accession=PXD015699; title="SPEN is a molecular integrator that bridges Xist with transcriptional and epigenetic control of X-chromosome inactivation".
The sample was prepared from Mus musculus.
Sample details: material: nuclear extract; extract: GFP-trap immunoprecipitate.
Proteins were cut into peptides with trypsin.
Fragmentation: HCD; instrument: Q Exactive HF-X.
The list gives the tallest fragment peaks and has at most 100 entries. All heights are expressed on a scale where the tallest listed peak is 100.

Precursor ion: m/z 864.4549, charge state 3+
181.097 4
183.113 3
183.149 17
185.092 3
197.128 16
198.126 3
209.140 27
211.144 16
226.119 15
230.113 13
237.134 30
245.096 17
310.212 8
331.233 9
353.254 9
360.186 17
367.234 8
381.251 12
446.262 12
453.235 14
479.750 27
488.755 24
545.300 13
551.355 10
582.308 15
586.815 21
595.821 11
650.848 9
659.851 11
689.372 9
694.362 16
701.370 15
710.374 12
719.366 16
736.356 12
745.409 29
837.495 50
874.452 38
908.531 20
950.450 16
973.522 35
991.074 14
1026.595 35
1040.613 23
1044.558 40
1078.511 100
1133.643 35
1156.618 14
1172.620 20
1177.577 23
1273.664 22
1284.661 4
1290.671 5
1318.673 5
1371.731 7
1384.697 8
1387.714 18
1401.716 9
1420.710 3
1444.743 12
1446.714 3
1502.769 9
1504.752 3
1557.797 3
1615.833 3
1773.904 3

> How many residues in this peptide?
It has 24 residues.

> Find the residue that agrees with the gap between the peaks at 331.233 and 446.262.
The gap comes to 115.029. The residue that fits is aspartate (D), residue mass 115.027.

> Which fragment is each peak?
331.233 y3, 446.262 y4, 745.409 y7, 874.452 y8, 973.522 y9, 1044.558 y10, 1172.620 y11, 586.815 y11++, 1273.664 y12, 1401.716 y13, 701.370 y13++, 1502.769 y14, 237.134 b2, 582.308 b5, 719.366 b6, 360.186 b6++, 453.235 b8++, 488.755 b9++, 545.300 b10++, 595.821 b11++, 659.851 b12++, 710.374 b13++, 1384.697 y13-NH3, 479.750 b9-H2O++, 650.848 b12-H2O++, 209.140 a2, 230.113 TQ internal

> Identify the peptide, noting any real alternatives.
HVMTLHVSALTQTQAVEGEIDLAK
Assignment confidence: confident, 99%

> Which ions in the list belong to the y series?
y3, y4, y7, y8, y9, y10, y11, y12, y13 and y14.

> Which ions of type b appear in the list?
b2, b5, b6, b8, b9, b10, b11, b12 and b13.

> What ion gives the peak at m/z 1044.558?
The ion at m/z 1044.558 is y10, corresponding to the last 10 residues (AVEGEIDLAK), charge 1+.

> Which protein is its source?
DNA replication licensing factor MCM5 (Mcm5, P49718), residues 535 to 558.